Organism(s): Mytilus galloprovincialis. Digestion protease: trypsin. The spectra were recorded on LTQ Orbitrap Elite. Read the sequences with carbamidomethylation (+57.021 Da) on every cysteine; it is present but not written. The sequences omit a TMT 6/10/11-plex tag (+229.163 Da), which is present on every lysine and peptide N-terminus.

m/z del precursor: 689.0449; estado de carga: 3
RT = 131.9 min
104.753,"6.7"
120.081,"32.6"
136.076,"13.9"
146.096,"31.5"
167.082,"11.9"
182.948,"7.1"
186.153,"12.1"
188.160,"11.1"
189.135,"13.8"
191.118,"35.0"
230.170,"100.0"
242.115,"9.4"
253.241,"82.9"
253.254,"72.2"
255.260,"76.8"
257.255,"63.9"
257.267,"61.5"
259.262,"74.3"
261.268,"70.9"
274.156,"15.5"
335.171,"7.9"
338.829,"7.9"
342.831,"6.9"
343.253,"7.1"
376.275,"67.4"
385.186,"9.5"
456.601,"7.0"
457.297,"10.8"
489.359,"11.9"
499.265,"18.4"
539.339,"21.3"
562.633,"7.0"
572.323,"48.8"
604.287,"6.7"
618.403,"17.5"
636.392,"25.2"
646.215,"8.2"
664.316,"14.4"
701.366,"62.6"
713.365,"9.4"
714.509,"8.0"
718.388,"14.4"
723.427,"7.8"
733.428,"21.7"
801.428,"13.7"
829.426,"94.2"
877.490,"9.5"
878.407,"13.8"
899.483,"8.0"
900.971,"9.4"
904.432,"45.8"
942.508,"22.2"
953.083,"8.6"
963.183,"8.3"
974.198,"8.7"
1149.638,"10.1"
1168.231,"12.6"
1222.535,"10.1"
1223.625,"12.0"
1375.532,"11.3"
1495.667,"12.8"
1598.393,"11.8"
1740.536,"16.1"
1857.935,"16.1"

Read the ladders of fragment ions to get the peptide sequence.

At charge 3+, a precursor m/z of 689.0449 gives a neutral mass of 2064.113 Da.

Series: y; read from: C-terminus; start: water plus a proton (19.018):
y1 376.275: +357.257 = K(+229.16)
y2 539.339: +163.064 = Y
y3 636.392: +97.053 = P
y4 723.427: +87.035 = S
The last y ion falls 1341.69 short of MH+, which corresponds to an unread stretch

Stepping through the b ions from the N-terminus, beginning from a proton (1.007):
b1 343.253: +342.246 = L/I with the terminal +229.16
b2 457.297: +114.044 = N
b3 572.323: +115.026 = D
b4 701.366: +129.043 = E
b5 829.426: +128.060 = Q
b6 942.508: +113.082 = L/I

Across the two ladders, b 942.508 to the complement of y 723.427: 400.19 = an unread stretch

These singly charged ions give only part of the sequence: LNDEQL[gap 400.19]SPYK. Each L may be isoleucine.

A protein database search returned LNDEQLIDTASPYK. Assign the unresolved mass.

IDTA accounts for the 400.19 gap (calc. 400.196).
The whole peptide comes to 2064.114 Da, against 2064.113 measured.

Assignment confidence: 99%
Peak annotations: tag ion = 230.170; b5 = 829.426; y1 = 376.275; b4 = 701.366; b3 = 572.323; y3 = 636.392; b6 = 942.508; y2 = 539.339; imm. Y = 136.076; a5 = 801.428; b2 = 457.297; y6-H2O = 877.490; y4 = 723.427; b1 = 343.253